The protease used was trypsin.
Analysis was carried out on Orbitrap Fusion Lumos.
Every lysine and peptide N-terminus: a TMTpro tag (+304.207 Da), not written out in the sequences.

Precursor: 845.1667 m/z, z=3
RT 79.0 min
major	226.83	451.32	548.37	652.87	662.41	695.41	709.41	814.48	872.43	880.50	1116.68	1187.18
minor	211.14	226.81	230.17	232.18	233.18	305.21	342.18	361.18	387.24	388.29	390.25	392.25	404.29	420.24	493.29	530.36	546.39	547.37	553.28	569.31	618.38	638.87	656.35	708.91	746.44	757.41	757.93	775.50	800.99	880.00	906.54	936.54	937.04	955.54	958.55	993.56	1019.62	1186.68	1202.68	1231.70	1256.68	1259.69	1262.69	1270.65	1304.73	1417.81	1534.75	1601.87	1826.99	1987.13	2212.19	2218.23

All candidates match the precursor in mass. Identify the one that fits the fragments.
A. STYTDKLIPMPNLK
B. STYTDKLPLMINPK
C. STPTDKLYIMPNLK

Option B, STYTDKLPLMINPK.

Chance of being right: 0.99
Peak assignments:
548.37 y2
709.41 b7^2+
652.87 b6^2+
662.41 y3
1116.68 y7
872.43 b5
814.48 b9^2+
880.50 b10^2+ 13C
451.32 y1
305.21 tag ion
993.56 b12^2+
775.50 y4
880.00 b10^2+
906.54 y5
937.04 b11^2+ 13C
1417.81 b7
392.25 b1
757.93 b8^2+
936.54 b11^2+
656.35 b3
342.18 int(PLM)
1304.73 b6
757.41 b4
493.29 b2
546.39 int(KL)
211.14 int(LP)
1019.62 y6
530.36 y2-H2O
569.31 int(PLMIN)